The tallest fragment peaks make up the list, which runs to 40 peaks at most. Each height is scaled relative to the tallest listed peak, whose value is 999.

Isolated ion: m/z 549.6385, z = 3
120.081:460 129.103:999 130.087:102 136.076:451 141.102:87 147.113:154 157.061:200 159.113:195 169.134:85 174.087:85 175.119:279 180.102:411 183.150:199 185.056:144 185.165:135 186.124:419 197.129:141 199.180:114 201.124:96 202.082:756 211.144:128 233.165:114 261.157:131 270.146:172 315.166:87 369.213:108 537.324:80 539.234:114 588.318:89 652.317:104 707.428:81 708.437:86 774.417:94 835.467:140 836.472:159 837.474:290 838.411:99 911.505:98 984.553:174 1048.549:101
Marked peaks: 147.113 -> y1 +K, 261.157 -> y2 +N, 539.234 -> y4 +M(+15.99)M, 652.317 -> y5 +L, 838.411 -> y7 +SV, 1048.549 -> y9 +PL, 202.082 -> b2 +SN, 315.166 -> b3 +I, 129.103 -> y1-H2O, 130.087 -> y1-NH3, 588.318 -> y5-CH4SO, 774.417 -> y7-CH4SO, 984.553 -> y9-CH4SO, 185.056 -> b2-NH3, 174.087 -> a2
Top hit: SNIVGKPLSVLM(+15.99)MNK 60% / SNIVGKPLSVLMM(+15.99)NK 40%
Same sequence; the site is what is uncertain.
Precursor neutral mass: 1645.894 Da

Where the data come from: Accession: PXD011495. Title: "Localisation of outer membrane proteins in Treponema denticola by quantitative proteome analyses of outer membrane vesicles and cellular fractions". Organism: Treponema denticola ATCC 35405. The sample: strain: ATCC 35405. Protease for the digest: trypsin. MS instrument: Q Exactive | fragmentation: HCD.